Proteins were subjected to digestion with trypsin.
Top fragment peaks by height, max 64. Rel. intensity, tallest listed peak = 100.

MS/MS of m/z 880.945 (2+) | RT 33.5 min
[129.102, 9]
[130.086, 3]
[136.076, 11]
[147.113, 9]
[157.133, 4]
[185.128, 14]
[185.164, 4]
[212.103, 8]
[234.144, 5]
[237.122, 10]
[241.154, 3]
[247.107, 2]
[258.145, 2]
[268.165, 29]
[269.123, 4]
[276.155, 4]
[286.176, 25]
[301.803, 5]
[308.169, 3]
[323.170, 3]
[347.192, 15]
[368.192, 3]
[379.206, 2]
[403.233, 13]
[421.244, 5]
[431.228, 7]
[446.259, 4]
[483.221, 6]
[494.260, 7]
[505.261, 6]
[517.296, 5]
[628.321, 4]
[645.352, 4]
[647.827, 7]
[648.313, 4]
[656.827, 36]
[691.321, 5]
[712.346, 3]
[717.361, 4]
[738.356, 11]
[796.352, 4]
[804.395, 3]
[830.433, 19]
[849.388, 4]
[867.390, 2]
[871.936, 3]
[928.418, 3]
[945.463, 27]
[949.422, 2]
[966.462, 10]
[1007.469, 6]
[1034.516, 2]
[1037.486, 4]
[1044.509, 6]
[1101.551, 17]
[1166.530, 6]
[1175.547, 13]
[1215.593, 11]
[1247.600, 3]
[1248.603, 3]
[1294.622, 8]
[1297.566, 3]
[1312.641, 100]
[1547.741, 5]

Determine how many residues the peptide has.
Peptide length = 17 residues.

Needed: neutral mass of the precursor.
It comes to 1759.875 Da, via (m/z − 1.00728) × 2.

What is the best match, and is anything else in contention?
LATYPNGVDGQQAVAEK
Assignment confidence: near certain, 99%

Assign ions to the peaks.
1312.641  y13
656.827  y13^2+
268.165  b3-H2O
945.463  y9
286.176  b3
830.433  y8
1101.551  y11
347.192  y3
185.128  b2
1215.593  y12
136.076  Imm-Y
738.356  y14^2+
147.113  y1
129.102  y1-H2O
212.103  PN internal
431.228  b4-H2O
647.827  y13-H2O^2+
483.221  PNGVD internal
517.296  y5
269.123  PNG internal
446.259  y4
276.155  y2
648.313  y13-NH3^2+
645.352  y6
157.133  a2
717.361  b7
628.321  y6-NH3
871.936  precursor-H2O^2+
368.192  PNGV internal
130.086  y1-NH3
258.145  y2-H2O

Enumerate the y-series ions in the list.
y1, y2, y3, y4, y5, y6, y8, y9, y11, y12, y13 and y14.

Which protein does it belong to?
phosphoserine transaminase (SMACR_04494, A0A8S9A163), residues 321 to 337.

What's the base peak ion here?
Peak at m/z 1312.641, assigned y13: the last 13 residues (PNGVDGQQAVAEK), charge 1+.